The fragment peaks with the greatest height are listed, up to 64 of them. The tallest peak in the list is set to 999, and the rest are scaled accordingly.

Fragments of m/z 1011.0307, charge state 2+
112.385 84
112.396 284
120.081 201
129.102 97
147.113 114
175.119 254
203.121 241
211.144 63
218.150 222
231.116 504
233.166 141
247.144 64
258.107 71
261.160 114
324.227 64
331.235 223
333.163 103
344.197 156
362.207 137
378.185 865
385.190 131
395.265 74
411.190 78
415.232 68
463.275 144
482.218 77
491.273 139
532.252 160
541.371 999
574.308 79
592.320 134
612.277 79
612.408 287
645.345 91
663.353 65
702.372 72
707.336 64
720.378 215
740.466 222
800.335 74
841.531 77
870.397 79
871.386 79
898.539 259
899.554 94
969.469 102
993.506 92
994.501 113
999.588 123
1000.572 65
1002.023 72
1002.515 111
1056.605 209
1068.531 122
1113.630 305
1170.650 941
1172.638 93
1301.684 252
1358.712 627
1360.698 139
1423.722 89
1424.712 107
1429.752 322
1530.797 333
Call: MVFITAGMGGGTGTGAAPIIAK
Est. probability: 0.99
Runners-up: nothing close
Precursor mass error: -0.8 ppm
Share of listed intensity explained: 77%
Organism: Cellulophaga lytica
Precursor neutral mass: 2020.047 Da
What each peak is:
m/z 147.11: y1
m/z 218.15: y2
m/z 331.24: y3
m/z 541.37: y5
m/z 612.41: y6
m/z 740.47: y8
m/z 898.54: y10
m/z 999.59: y11
m/z 1056.61: y12
m/z 1113.63: y13
m/z 1170.65: y14
m/z 1301.68: y15
m/z 1358.71: y16
m/z 1429.75: y17
m/z 1530.80: y18
m/z 231.12: b2
m/z 378.19: b3
m/z 491.27: b4
m/z 592.32: b5
m/z 663.35: b6
m/z 720.38: b7
m/z 129.10: y1-H2O
m/z 574.31: b5-H2O
m/z 645.35: b6-H2O
m/z 702.37: b7-H2O
m/z 203.12: a2
m/z 463.28: a4
m/z 1002.02: precursor-H2O 2+
m/z 1002.52: precursor-NH3 2+
m/z 211.14: PI internal
m/z 233.17: FI-CO internal
m/z 247.14: VF internal
m/z 261.16: FI internal
m/z 324.23: PII internal
m/z 344.20: FIT-H2O internal
m/z 362.21: FIT internal
m/z 395.27: APII internal
m/z 120.08: imm F

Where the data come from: The study covers Cellulophaga lytica and Pseudosulfitobacter pseudonitzschiae. The sample: material: cells from agar colonies; medium: RMAR agar (1.2% agar). The peptides result from digestion with trypsin. The fragmentation method was HCD, and the measurements were made on Orbitrap Exploris 480.